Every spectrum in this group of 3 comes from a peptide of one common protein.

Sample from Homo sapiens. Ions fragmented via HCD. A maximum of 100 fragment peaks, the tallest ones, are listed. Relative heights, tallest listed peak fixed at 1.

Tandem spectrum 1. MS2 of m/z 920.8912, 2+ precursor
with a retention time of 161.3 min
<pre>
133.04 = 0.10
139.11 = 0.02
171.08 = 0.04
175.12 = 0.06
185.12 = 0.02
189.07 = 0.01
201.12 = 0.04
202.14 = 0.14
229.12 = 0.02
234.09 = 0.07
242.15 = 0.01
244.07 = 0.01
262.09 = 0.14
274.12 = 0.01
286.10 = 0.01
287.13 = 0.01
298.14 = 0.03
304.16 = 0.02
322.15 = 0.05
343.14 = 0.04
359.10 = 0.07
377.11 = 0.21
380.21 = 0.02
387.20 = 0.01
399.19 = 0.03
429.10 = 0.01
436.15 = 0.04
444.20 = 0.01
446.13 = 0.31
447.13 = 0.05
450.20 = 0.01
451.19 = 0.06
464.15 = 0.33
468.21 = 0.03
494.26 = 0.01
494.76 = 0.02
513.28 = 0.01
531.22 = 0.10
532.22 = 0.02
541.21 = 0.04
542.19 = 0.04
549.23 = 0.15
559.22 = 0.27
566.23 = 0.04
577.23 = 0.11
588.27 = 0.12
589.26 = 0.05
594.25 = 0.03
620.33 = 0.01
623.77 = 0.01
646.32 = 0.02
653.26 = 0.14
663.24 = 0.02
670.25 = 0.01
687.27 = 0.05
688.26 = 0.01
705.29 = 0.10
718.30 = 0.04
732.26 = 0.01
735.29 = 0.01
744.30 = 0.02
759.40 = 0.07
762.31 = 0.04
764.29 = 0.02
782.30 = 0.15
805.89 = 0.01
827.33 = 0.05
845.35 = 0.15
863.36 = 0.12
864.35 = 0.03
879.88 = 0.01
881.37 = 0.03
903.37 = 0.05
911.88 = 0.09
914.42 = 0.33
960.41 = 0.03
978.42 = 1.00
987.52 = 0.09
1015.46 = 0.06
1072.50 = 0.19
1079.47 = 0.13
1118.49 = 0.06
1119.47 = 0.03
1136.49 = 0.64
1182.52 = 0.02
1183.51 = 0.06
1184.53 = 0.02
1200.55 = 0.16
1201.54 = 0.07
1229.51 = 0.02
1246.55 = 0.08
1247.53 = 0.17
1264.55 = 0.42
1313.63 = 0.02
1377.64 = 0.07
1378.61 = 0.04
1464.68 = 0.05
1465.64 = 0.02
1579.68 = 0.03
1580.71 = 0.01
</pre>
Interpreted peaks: 175.12 = y(1) +R | 322.15 = y(2) +M[Oxidation] | 451.19 = y(3) +E | 566.23 = y(4) +D | 653.26 = y(5) +S | 782.30 = y(6) +E | 881.37 = y(7) +V | 978.42 = y(8) +P | 1079.47 = y(9) +T | 1136.49 = y(10) +G | 1264.55 = y(11) +Q | 1377.64 = y(12) +I | 1464.68 = y(13) +S | 1579.68 = y(14) +D | 262.09 = b(2) +C[Carbamidomethyl]T | 377.11 = b(3) +D | 464.15 = b(4) +S | 577.23 = b(5) +I | 705.29 = b(6) +Q | 762.31 = b(7) +G | 863.36 = b(8) +T | 960.41 = b(9) +P | 387.20 = y(3)-64 | 589.26 = y(5)-64 | 718.30 = y(6)-64 | 764.29 = y(6)-18 | 864.35 = y(7)-17 | 914.42 = y(8)-64 | 531.22 = y(9)-18^2 | 1072.50 = y(10)-64 | 1118.49 = y(10)-18 | 1119.47 = y(10)-17 | 1200.55 = y(11)-64 | 1246.55 = y(11)-18 | 1247.53 = y(11)-17 | 623.77 = y(11)-18^2 | 1313.63 = y(12)-64 | 244.07 = b(2)-18 | 359.10 = b(3)-18 | 446.13 = b(4)-18 | 559.22 = b(5)-18 | 687.27 = b(6)-18 | 688.26 = b(6)-17 | 744.30 = b(7)-18 | 845.35 = b(8)-18 | 133.04 = a(1) | 234.09 = a(2) | 436.15 = a(4) | 549.23 = a(5) | 911.88 = prec-18^2 | 201.12 = internal SI | 229.12 = internal VE | 242.15 = internal IQ | 287.13 = internal QGT
Candidate: C[Carbamidomethyl]TDSIQGTPVESDEM[Oxidation]R (99%)

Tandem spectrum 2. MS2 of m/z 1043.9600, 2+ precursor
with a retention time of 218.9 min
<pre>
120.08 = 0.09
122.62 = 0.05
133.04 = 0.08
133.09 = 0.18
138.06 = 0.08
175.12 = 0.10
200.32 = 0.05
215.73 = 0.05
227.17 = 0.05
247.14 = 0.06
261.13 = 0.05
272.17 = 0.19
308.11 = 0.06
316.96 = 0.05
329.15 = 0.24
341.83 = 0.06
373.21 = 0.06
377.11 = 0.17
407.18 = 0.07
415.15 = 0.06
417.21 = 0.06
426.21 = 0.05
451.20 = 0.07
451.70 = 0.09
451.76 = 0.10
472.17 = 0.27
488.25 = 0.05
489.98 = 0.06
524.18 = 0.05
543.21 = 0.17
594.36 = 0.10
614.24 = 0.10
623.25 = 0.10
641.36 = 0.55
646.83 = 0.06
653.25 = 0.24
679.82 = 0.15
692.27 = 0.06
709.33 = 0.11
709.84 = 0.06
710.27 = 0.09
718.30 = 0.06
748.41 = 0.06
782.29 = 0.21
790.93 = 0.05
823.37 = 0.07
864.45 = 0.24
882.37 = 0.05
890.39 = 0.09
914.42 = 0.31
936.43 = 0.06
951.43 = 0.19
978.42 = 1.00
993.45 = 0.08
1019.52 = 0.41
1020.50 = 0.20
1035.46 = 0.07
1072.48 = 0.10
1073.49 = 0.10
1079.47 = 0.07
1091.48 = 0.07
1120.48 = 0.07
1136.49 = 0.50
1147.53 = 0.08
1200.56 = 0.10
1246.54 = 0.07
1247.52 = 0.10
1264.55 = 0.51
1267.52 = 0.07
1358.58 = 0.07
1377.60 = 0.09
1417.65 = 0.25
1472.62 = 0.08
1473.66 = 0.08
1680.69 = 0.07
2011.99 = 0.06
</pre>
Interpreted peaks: 175.12 = y(1) +R | 451.20 = y(3) +EM[Oxidation] | 653.25 = y(5) +SD | 782.29 = y(6) +E | 978.42 = y(8) +PV | 1079.47 = y(9) +T | 1136.49 = y(10) +G | 1264.55 = y(11) +Q | 247.14 = b(2) +VF | 407.18 = b(3) +C[Carbamidomethyl] | 623.25 = b(5) +TD | 710.27 = b(6) +S | 823.37 = b(7) +I | 951.43 = b(8) +Q | 718.30 = y(6)-64 | 914.42 = y(8)-64 | 1246.54 = y(11)-18 | 1247.52 = y(11)-17 | 692.27 = b(6)-18 | 1091.48 = b(10)-18 | 1035.46 = prec-17^2 | 377.11 = internal C[Carbamidomethyl]TD | 524.18 = internal FC[Carbamidomethyl]TD | 120.08 = imm F | 133.04 = imm C(cam)
Candidate: VFC[Carbamidomethyl]TDSIQGTPVESDEM[Oxidation]R (99%)

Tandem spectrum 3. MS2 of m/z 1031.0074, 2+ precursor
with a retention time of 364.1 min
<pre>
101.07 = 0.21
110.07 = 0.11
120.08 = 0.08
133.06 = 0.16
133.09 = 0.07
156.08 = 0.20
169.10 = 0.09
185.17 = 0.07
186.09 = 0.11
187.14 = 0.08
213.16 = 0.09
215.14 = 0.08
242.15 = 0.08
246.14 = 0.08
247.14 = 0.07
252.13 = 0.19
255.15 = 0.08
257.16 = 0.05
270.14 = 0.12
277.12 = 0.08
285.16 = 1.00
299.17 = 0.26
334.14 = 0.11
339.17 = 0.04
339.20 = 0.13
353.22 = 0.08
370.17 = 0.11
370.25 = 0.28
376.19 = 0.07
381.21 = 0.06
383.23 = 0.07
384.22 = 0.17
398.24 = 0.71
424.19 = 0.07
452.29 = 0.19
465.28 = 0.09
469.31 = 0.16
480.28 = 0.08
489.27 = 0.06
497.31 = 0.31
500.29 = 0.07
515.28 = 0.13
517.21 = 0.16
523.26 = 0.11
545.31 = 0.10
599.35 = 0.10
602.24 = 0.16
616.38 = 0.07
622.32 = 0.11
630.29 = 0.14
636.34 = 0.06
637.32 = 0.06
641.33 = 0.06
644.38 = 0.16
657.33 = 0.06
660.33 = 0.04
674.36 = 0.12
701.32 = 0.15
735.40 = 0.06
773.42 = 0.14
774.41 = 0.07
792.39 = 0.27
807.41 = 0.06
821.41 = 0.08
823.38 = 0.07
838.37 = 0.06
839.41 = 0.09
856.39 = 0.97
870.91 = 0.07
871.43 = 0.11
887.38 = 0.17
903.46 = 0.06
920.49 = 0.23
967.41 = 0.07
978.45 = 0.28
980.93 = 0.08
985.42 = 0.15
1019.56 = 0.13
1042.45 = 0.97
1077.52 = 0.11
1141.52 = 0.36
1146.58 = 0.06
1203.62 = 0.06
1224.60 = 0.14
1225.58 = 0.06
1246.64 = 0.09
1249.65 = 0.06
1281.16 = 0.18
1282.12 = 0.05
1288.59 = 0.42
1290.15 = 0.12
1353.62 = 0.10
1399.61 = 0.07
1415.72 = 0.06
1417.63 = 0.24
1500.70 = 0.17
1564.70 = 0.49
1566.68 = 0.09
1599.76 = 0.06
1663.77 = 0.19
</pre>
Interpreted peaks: 156.08 = y(1) +H | 255.15 = y(2) +V | 370.17 = y(3) +D | 517.21 = y(4) +M[Oxidation] | 630.29 = y(5) +L | 856.39 = y(7) +PE | 1042.45 = y(9) +GE | 1141.52 = y(10) +V | 1288.59 = y(11) +F | 1417.63 = y(12) +E | 1564.70 = y(13) +F | 1663.77 = y(14) +V | 285.16 = b(3) +VGQ | 398.24 = b(4) +I | 497.31 = b(5) +V | 644.38 = b(6) +F | 773.42 = b(7) +E | 920.49 = b(8) +F | 1019.56 = b(9) +V | 792.39 = y(7)-64 | 838.37 = y(7)-18 | 967.41 = y(8)-18 | 978.45 = y(9)-64 | 1077.52 = y(10)-64 | 1399.61 = y(12)-18 | 1500.70 = y(13)-64 | 823.38 = y(14)-18^2 | 381.21 = b(4)-17 | 480.28 = b(5)-17 | 903.46 = b(8)-17 | 257.16 = a(3) | 370.25 = a(4) | 469.31 = a(5) | 616.38 = a(6) | 185.17 = internal IV-28 | 186.09 = internal GQ | 213.16 = internal IV | 242.15 = internal QI | 247.14 = internal VF | 277.12 = internal FE | 299.17 = internal GQI | 376.19 = internal VFE | 424.19 = internal FEF | 489.27 = internal IVFE | 523.26 = internal VFEF | 701.32 = internal PELM[Oxidation]DV | 101.07 = imm Q | 110.07 = imm H | 120.08 = imm F
Candidate: VGQIVFEFVGEPELM[Oxidation]DVH (99%)

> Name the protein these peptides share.
Oxidized purine nucleoside triphosphate hydrolase (NUDT1, P36639).

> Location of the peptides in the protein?
VGQIVFEFVGEPELMDVH (67-84), VFCTDSIQGTPVESDEMR (85-102), CTDSIQGTPVESDEMR (87-102).

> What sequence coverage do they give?
Sequence coverage is 23% (36 of 156 residues).